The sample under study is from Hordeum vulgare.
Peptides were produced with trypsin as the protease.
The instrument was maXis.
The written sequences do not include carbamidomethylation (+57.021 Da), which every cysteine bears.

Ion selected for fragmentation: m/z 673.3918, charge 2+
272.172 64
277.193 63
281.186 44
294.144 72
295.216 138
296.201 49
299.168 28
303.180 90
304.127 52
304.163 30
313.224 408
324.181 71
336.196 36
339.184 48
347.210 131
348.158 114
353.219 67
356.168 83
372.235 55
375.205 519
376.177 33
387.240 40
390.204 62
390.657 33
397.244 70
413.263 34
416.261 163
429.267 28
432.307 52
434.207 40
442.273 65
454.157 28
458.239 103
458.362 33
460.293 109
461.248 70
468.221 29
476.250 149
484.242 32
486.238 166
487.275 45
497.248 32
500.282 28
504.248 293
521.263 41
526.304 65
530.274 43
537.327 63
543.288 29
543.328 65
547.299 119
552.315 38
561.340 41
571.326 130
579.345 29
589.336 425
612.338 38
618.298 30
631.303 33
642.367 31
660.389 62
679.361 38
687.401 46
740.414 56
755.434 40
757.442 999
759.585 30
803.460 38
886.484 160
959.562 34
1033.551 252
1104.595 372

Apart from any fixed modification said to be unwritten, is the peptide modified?
No, there is none to report.

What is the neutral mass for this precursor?
1344.769 Da, which is the difference m/z − 1.00728 multiplied by 2.

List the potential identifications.
LKAFEPIMLAGR (prob. 99%)

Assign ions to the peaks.
y3 at 303.180, y4 at 416.261, y5 at 547.299, y6 at 660.389, y7 at 757.442, y8 at 886.484, y9 at 1033.551, y10 at 1104.595, b3 at 313.224, b4 at 460.293, b5 at 589.336, y5-NH3 at 530.274, y7-NH3 at 740.414, b3-H2O at 295.216, b3-NH3 at 296.201, b5-H2O at 571.326, a5 at 561.340, internal-KAF at 347.210, internal-AFE at 348.158, internal-KAFE at 476.250, internal-PIMLA at 526.304